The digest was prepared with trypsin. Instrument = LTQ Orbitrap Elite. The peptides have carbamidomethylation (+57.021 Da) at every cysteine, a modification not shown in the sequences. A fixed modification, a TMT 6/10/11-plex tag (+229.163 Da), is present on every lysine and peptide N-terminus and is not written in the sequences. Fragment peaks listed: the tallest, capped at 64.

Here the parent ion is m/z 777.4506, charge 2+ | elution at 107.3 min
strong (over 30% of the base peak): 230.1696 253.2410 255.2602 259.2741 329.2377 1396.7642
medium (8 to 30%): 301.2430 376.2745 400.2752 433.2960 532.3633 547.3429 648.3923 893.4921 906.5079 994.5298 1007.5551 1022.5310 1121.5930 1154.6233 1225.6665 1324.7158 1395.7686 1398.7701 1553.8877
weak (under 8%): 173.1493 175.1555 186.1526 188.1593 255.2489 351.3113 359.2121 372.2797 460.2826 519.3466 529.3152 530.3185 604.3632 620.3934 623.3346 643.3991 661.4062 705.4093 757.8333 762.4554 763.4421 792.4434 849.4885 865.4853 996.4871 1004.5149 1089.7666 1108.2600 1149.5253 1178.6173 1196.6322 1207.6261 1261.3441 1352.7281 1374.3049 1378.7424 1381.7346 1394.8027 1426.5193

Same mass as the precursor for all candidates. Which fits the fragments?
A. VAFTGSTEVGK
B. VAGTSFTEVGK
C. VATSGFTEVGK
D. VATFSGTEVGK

A, namely VAFTGSTEVGK. How many b and y ions does each candidate match? 20 for A, 14 for B, 14 for C and 16 for D.

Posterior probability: 0.99
Annotated peaks: 230.17 whole tag, 301.24 a(1)+, 329.24 b(1)+, 372.28 a(2)+, 376.27 y(1)+, 400.28 b(2)+, 433.30 y(2)+, 519.35 a(3)+, 532.36 y(3)+, 547.34 b(3)+, 620.39 a(4)+, 643.40 y(4)-H2O+, 648.39 b(4)+, 661.41 y(4)+, 705.41 b(5)+, 762.46 y(5)+, 792.44 b(6)+, 849.49 y(6)+, 893.49 b(7)+, 906.51 y(7)+, 1004.51 b(8)-H2O+, 1007.56 y(8)+, 1022.53 b(8)+, 1121.59 b(9)+, 1154.62 y(9)+, 1178.62 b(10)+, 1225.67 y(10)+, 1553.89 p+